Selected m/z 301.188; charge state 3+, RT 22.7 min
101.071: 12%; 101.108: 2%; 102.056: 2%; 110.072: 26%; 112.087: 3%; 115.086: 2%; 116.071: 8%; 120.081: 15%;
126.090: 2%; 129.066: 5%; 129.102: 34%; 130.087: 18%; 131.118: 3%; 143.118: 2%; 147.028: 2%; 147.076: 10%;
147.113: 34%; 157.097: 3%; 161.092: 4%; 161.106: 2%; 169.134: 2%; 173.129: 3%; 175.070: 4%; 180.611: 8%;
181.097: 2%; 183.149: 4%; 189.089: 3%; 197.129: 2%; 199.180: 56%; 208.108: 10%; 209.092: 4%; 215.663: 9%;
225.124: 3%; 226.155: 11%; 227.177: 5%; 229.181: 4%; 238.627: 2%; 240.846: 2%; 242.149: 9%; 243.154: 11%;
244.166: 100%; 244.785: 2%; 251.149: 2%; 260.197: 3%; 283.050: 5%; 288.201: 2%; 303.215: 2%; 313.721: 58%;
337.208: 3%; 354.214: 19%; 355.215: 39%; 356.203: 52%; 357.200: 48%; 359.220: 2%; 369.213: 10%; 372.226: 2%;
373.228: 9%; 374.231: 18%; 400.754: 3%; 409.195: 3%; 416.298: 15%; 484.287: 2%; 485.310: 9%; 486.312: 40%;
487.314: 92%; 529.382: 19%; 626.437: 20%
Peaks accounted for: 147.113 [y1] | 303.215 [y2] | 416.298 [y3] | 529.382 [y4] | 626.437 [y5] | 313.721 [y5++] | 400.754 [y7++] | 189.089 [b2] | 129.102 [y1-H2O] | 130.087 [y1-NH3] | 161.092 [a2] | 101.108 [K immonium] | 112.087 [R-NH3 immonium]
Shortlist:
1. TSSPLLRK: very strong
PTMs: none
Elemental formula: C39H72N12O12
Calculated monoisotopic mass: 900.5393 Da
Bonds covered: 7 of 7
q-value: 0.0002
Organism: Mus musculus
Precursor neutral mass: 900.542 Da

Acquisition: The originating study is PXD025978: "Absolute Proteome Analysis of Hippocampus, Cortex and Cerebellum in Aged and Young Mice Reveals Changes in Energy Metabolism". The analysed material came from Mus musculus. Digested with trypsin. Instrument: Q Exactive HF (fragmentation by HCD).